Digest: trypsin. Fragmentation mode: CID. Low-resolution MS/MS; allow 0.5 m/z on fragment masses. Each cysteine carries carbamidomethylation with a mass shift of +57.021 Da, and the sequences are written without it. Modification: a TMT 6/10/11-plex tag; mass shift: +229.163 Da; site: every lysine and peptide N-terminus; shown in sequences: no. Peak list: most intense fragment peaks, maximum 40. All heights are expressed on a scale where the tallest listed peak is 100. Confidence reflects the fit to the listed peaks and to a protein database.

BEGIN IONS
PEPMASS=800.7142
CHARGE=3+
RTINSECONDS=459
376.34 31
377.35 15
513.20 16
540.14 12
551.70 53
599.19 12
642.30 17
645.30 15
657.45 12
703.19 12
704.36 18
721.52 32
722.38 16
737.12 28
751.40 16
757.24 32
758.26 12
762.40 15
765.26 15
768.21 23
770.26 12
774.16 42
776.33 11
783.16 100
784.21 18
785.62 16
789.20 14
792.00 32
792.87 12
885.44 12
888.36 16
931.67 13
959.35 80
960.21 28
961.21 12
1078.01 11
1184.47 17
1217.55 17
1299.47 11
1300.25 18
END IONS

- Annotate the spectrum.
  376.34 = y1 | 513.20 = y2 | 642.30 = y3 | 757.24 = y4 | 885.44 = y5 | 551.70 = y7++ | 721.52 = y10++ | 785.62 = y12++ | 645.30 = b5 | 774.16 = b6 | 888.36 = b8 | 959.35 = b9 | 1184.47 = b11 | 776.33 = y12-H2O++ | 960.21 = b9 M+1

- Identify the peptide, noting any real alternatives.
  SEAGAEGGAPQNGCQDEHK, confident, 99%